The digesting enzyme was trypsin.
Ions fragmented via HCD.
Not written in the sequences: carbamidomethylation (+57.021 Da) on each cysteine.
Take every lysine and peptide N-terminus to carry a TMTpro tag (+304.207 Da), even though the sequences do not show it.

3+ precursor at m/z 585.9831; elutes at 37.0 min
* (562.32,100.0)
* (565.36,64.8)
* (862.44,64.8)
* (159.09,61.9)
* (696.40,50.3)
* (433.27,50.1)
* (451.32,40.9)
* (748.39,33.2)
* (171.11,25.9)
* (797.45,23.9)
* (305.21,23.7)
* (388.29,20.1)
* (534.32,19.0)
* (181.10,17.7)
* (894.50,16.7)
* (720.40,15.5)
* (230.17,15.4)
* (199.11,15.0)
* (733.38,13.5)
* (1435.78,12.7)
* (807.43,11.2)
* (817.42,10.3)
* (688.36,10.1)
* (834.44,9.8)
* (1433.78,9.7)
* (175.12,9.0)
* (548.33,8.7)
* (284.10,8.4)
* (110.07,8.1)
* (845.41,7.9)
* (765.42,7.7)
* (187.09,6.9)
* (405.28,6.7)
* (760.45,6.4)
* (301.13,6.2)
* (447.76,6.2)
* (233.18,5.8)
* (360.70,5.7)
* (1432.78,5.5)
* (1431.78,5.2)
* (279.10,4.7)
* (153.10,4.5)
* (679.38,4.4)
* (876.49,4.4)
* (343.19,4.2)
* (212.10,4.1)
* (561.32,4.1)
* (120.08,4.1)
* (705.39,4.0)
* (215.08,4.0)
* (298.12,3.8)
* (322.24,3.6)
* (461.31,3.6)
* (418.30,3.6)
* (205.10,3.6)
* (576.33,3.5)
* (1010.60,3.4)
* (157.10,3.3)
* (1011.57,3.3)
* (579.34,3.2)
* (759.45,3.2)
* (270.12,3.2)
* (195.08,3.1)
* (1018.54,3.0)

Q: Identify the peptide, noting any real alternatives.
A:
* QEWNPTMNK (confident, 99%)

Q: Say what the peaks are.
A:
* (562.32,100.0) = b2
* (565.36,64.8) = y2
* (862.44,64.8) = b4
* (159.09,61.9) = imm(W)
* (696.40,50.3) = y3
* (433.27,50.1) = b1
* (451.32,40.9) = y1
* (748.39,33.2) = b3
* (171.11,25.9) = PT-28 internal
* (797.45,23.9) = y4
* (305.21,23.7) = tag ion
* (388.29,20.1) = unknown
* (534.32,19.0) = a2
* (181.10,17.7) = PT-18 internal
* (894.50,16.7) = y5
* (720.40,15.5) = a3
* (230.17,15.4) = unknown
* (199.11,15.0) = PT internal
* (733.38,13.5) = unknown
* (1435.78,12.7) = unknown
* (807.43,11.2) = unknown
* (817.42,10.3) = unknown
* (688.36,10.1) = unknown
* (834.44,9.8) = a4
* (1433.78,9.7) = unknown
* (175.12,9.0) = unknown
* (548.33,8.7) = y2-17
* (284.10,8.4) = unknown
* (110.07,8.1) = unknown
* (845.41,7.9) = b4-17
* (765.42,7.7) = unknown
* (187.09,6.9) = unknown
* (405.28,6.7) = a1
* (760.45,6.4) = unknown
* (301.13,6.2) = WN internal
* (447.76,6.2) = y5^2
* (233.18,5.8) = unknown
* (360.70,5.7) = unknown
* (1432.78,5.5) = unknown
* (1431.78,5.2) = unknown
* (279.10,4.7) = unknown
* (153.10,4.5) = unknown
* (679.38,4.4) = y3-17
* (876.49,4.4) = y5-18
* (343.19,4.2) = unknown
* (212.10,4.1) = NP internal
* (561.32,4.1) = unknown
* (120.08,4.1) = unknown
* (705.39,4.0) = unknown
* (215.08,4.0) = unknown
* (298.12,3.8) = unknown
* (322.24,3.6) = unknown
* (461.31,3.6) = unknown
* (418.30,3.6) = unknown
* (205.10,3.6) = unknown
* (576.33,3.5) = unknown
* (1010.60,3.4) = unknown
* (157.10,3.3) = unknown
* (1011.57,3.3) = unknown
* (579.34,3.2) = unknown
* (759.45,3.2) = unknown
* (270.12,3.2) = unknown
* (195.08,3.1) = unknown
* (1018.54,3.0) = unknown

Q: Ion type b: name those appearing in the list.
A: b1, b2, b3 and b4.

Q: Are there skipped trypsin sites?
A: No, none.